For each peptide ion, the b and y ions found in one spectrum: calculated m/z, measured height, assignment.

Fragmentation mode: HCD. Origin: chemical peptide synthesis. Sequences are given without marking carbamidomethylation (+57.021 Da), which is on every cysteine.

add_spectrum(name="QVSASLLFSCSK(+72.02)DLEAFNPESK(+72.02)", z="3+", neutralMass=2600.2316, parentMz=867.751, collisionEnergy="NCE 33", masses=[110.071,219.134,228.134,315.166,386.203,397.190,473.235,586.320,611.285,690.845,699.404,793.373,1106.536,1180.567,1237.094], heights=[22,4,5,44,36,8,17,13,4,9,22,100,8,42,13], annotation=["y1++","y1","b2","b3","b4","y6++","b5","b6","y10++","b12++","b7","y6","y9","b11","y21++"])

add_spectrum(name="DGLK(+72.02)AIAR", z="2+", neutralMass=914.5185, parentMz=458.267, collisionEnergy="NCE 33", masses=[173.056,175.119,246.156,286.140,315.700,359.240,430.277,486.256,630.393,743.477], heights=[11,49,17,6,13,28,100,8,78,11], annotation=["b2","y1","y2","b3","y5++","y3","y4","b4","y5","y6"])

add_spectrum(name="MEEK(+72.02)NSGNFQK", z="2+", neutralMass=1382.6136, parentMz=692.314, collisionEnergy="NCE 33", masses=[147.113,261.090,275.171,390.133,422.240,497.751,536.283,555.232,590.249,593.304,680.336,704.292,791.324,794.379,962.388,994.495,1109.457,1123.538,1252.580], heights=[40,82,20,22,28,5,17,3,9,35,68,3,3,100,3,47,4,49,23], annotation=["y1","b2","y2","b3","y3","y8++","y4","b9++","b4","y5","y6","b5","b6","y7","b8","y8","b9","y9","y10"])

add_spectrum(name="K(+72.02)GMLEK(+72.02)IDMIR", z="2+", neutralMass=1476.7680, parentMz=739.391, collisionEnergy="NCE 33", masses=[175.119,258.145,288.203,389.185,530.273,534.270,647.354,847.471,976.513,1059.539,1089.597,1190.580,1220.638,1277.659], heights=[100,32,11,32,12,9,11,14,27,21,23,18,18,19], annotation=["y1","b2","y2","b3","b8++","y4","y5","y6","y7","b8","y8","b9","y9","y10"])